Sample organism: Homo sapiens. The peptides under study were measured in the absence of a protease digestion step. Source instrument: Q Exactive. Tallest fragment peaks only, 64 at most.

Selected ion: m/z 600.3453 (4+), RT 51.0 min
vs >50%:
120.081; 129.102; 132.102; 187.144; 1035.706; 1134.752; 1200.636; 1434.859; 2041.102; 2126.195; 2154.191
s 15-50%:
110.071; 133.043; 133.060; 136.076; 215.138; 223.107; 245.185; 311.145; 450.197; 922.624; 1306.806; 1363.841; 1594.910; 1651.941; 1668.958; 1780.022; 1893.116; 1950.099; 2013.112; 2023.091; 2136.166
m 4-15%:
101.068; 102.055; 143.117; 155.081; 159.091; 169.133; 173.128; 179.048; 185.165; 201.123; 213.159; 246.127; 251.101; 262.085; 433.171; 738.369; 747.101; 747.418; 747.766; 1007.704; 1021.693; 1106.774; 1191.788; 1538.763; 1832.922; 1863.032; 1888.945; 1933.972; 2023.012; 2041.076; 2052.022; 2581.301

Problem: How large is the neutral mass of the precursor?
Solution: Taking the proton mass 1.00728 off the m/z and then multiplying by 4 gives 2397.352 Da.

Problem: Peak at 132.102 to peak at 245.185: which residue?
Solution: They sit 113.083 apart, and that matches leucine or isoleucine (L/I) (residue mass 113.084).

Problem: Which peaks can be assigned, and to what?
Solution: [(132.10, "y1"), (245.19, "y2"), (922.62, "b8"), (1035.71, "b9"), (1191.79, "b11"), (1306.81, "b12"), (1363.84, "b13"), (1434.86, "b14"), (1594.91, "b15"), (1651.94, "b16"), (1780.02, "b17"), (2041.10, "b19"), (2154.19, "b20"), (1863.03, "b18-H2O"), (2023.09, "b19-H2O"), (2136.17, "b20-H2O"), (1007.70, "a9"), (2013.11, "a19"), (2126.20, "a20"), (185.17, "LV-CO internal"), (213.16, "LV internal"), (262.09, "TC[Carbamidomethyl] internal"), (133.04, "C(cam) immonium")]

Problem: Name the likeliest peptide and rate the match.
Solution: [Acetyl]-AAIRKKLVIVGDGAC[Carbamidomethyl]GKTC[Carbamidomethyl]LLI - near certain

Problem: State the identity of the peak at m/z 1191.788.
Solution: m/z 1191.788 corresponds to b11, i.e. the first 11 residues (AAIRKKLVIVG), charge 1+.